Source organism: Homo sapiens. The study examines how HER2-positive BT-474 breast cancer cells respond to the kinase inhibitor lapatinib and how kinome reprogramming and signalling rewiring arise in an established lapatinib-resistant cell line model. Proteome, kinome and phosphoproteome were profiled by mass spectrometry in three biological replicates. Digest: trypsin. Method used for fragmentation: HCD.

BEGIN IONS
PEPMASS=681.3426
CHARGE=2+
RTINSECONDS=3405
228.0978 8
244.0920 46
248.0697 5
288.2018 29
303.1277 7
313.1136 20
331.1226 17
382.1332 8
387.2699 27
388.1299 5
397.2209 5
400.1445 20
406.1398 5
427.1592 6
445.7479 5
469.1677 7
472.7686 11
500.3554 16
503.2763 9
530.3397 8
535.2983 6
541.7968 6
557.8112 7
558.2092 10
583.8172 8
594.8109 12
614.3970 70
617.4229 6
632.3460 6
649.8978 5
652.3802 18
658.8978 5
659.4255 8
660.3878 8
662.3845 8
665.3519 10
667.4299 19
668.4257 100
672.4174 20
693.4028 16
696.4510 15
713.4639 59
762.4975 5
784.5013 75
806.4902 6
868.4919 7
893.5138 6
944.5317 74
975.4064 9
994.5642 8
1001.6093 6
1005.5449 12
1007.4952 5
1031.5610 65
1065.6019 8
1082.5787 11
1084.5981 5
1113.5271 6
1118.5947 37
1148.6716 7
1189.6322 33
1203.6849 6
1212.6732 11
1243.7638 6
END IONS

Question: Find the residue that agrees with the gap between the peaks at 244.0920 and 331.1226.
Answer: The gap equals 87.0306 and corresponds to serine (S), which has a residue mass of 87.0320.

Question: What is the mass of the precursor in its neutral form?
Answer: By the relation M = (m/z − 1.00728) × 2, M is 1360.671 Da.

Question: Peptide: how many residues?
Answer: Length: 12 residues.

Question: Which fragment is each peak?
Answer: {"288.2018": "y2+ +LR", "387.2699": "y3+ +V", "500.3554": "y4+ +L", "614.3970": "y5+ +N", "713.4639": "y6+ +V", "784.5013": "y7+ +A", "944.5317": "y8+ +C(+57.02)", "472.7686": "y8++", "1031.5610": "y9+ +S", "1118.5947": "y10+ +S", "1189.6322": "y11+ +A", "244.0920": "b2+ +(+43.01)-EA", "331.1226": "b3+ +S", "313.1136": "b3-H2O+", "400.1445": "b4-H2O+", "303.1277": "a3+", "248.0697": "int. SC(+57.02)", "406.1398": "int. ASSC(+57.02)"}

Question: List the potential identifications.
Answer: (+43.01)-EASSC(+57.02)AVNLVLR
Match probability: 0.99